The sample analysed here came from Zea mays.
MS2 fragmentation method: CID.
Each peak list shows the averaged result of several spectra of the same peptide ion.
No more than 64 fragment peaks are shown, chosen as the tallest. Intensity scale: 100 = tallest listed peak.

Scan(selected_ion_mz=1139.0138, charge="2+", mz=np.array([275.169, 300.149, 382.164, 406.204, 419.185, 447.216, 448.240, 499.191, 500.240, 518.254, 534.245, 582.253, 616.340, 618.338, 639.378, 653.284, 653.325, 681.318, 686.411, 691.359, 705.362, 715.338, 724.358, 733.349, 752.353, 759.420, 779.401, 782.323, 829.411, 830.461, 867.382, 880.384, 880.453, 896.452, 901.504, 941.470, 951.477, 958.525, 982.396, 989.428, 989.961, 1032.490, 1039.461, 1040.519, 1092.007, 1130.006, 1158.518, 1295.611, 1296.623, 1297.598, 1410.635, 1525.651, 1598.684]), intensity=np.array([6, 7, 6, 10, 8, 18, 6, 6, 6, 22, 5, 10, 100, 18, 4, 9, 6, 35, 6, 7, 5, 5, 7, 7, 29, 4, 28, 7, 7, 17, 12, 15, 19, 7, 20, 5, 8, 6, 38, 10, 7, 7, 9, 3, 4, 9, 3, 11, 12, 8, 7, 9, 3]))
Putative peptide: EAVFAYADDPC[Carbamidomethyl]SATYPLMQK
Probability: 99%
Monoisotopic mass: 2276.0130 Da
Intensity explained: 66%
Peak annotations:
616.34,y5
982.40,b9
681.32,b6
752.35,b7
779.40,y6
518.25,b5
880.45,y7
447.22,b4
880.38,y15++
1296.62,y11 isotope
867.38,b8
1295.61,y11
406.20,y3
989.43,y17++
1525.65,y13
1130.01,precursor-H2O++
951.48,y8
300.15,b3
724.36,a7
1410.64,y12
653.33,a6
500.24,b5-H2O
275.17,y2